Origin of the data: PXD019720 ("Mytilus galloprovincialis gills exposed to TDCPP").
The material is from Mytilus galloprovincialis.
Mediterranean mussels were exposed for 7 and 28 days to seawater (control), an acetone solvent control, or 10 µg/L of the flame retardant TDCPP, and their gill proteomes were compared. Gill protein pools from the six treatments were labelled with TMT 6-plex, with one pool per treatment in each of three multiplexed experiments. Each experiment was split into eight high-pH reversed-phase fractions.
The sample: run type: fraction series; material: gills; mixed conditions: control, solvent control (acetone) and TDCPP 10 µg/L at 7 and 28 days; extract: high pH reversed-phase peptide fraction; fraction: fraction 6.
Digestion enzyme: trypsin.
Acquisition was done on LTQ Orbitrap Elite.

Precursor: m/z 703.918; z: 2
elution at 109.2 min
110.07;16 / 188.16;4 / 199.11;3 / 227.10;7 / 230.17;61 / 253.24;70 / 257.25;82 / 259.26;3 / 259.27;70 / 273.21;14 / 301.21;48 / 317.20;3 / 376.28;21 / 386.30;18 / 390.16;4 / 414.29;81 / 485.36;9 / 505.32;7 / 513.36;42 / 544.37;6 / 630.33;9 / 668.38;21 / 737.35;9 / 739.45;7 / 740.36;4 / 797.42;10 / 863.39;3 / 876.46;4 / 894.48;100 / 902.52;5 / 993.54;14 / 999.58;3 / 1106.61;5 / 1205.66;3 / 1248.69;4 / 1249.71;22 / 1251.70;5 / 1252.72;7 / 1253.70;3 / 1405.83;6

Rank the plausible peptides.
[TMT6plex]-ALVPEYEK[TMT6plex]
Confidence: 0.99

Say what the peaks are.
internal PE-CO	199.11
internal PE	227.10
whole tag	230.17
a1	273.21
b1	301.21
y1	376.28
a2	386.30
internal PEY	390.16
b2	414.29
a3	485.36
y2	505.32
b3	513.36
y3	668.38
b5	739.45
y4	797.42
y5-H2O	876.46
y5	894.48
b6	902.52
y6	993.54

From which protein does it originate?
Protein disulfide-isomerase (MGAL_10B011470, A0A8B6EJ02), residues 57 to 64; it is shared, with other genes numbering 1.

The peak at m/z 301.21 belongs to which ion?
m/z 301.21 is assigned as b1, that is, the first residue (A), charge 1+.